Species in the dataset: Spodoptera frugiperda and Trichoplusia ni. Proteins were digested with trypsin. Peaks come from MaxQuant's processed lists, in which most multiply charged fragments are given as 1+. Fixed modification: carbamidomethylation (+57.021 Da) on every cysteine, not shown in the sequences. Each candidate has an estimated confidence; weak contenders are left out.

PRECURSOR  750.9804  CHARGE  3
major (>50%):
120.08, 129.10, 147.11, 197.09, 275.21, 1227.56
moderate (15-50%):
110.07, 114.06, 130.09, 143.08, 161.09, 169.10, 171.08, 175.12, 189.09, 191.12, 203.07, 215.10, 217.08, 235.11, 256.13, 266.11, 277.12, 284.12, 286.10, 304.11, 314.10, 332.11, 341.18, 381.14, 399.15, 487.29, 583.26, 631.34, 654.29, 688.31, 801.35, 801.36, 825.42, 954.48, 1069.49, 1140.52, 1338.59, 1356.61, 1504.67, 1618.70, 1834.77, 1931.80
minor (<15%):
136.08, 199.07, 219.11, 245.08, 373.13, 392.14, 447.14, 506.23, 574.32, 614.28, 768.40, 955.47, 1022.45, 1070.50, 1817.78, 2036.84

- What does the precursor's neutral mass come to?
  2249.919 Da, where the mass equals 3 times (m/z − 1.00728).

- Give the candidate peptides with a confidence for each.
  * [+42.0106]-ATSDSEDFESADEGHGSPDKK - 99%

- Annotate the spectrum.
  110.07  H immonium
114.06  b1+
120.08  F immonium
129.10  y1-H2O+
130.09  y1-NH3+
147.11  y1+
161.09  TS-CO internal
171.08  TS-H2O internal
189.09  TS internal
197.09  b2-H2O+
199.07  SE-H2O internal
203.07  SD internal
215.10  b2+
217.08  SE internal
245.08  ED internal
275.21  y2+
277.12  FE internal
284.12  b3-H2O+
286.10  TSD-H2O internal
304.11  TSD internal
314.10  DSE-H2O internal
332.11  DSE internal
341.18  PDK internal
373.13  ADEG internal
392.14  EDF internal
399.15  b4-H2O+
447.14  DSED internal
487.29  y4+
574.32  y5+
614.28  y12++
631.34  y6+
768.40  y7+
825.42  y8+
1069.49  y10+
1140.52  y11+
1227.56  y12+
1338.59  y13-H2O+
1356.61  y13+
1618.70  y15+
1834.77  y17+
1931.80  y18-H2O+
2036.84  y19+

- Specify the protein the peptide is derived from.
  SFRICE_004510 (SFRICE_004510, A0A2H1VQW8, Spodoptera frugiperda), residues 2 to 22; the same sequence is also encoded elsewhere (other genes: 1).

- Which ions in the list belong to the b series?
  b1 and b2.

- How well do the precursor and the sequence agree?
  m/z calculated: 750.9805. Resulting error: -0.1 ppm.

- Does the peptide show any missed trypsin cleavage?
  Cleavage was missed after K20, for a total of 1.